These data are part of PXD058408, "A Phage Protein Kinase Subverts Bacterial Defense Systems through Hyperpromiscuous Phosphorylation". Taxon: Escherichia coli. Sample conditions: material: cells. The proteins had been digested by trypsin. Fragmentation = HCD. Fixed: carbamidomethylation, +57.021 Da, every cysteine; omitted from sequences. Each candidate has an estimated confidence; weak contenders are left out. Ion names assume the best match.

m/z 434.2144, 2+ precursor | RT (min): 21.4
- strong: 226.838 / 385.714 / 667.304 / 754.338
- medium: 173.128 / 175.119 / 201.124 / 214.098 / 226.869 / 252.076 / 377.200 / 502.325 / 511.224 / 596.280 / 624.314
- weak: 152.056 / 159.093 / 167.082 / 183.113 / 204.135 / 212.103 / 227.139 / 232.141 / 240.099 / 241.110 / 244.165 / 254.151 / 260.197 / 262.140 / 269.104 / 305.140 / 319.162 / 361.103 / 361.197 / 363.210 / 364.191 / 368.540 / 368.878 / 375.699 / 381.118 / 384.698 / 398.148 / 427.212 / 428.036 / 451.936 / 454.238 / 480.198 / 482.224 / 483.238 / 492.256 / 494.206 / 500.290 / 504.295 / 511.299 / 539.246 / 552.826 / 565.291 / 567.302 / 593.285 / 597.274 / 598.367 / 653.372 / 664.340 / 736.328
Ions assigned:
a2: 173.128
b2-18: 183.113
b2: 201.124
a3: 244.165
b3-18: 254.151
y2: 262.140
y3: 319.162
y4: 482.224
y5: 539.246
y7: 667.304
y8-18: 736.328
y8: 754.338
First choice: ISAGGYGDK
Estimated confidence: very strong, 99%
Theoretical neutral mass: 866.4134 Da; Mass error: +1.0 ppm; Cleavages seen: 6 of 8; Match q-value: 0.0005; Protein match: Transcriptional regulatory protein RcsB (rcsB, P69409); Position in protein: 141-149; Measured neutral mass: 866.414 Da; Order not fixed by the main ion series: A3-G4, D8-K9